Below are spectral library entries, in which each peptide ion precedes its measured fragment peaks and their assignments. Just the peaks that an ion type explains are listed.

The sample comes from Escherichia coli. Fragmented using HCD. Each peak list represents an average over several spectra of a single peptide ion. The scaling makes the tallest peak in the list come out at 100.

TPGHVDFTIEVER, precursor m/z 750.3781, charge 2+
110.07 : 76 imm. H
120.08 : 67 imm. F
171.11 : 42 a2
175.12 : 77 y1
187.14 : 17 internal-TI-CO
195.09 : 40 internal-GH
197.13 : 15 internal-TI-H2O
199.11 : 19 b2
209.14 : 16 internal-HV-CO
215.14 : 22 internal-TI
228.13 : 12 a3
237.14 : 19 internal-HV
292.14 : 20 internal-PGH
294.15 : 12 internal-GHV
365.19 : 19 y6-NH3 2+
391.21 : 12 internal-PGHV
393.19 : 35 b4
403.23 : 20 y3
492.26 : 17 b5
532.27 : 12 y4
622.82 : 46 y10 2+
645.36 : 12 y5
651.33 : 27 y11 2+
699.86 : 44 y12 2+
741.37 : 15 p-H2O 2+
746.41 : 22 y6
893.48 : 41 y7
1008.50 : 100 y8
1107.57 : 73 y9
1301.65 : 24 y11
P(correct): 99%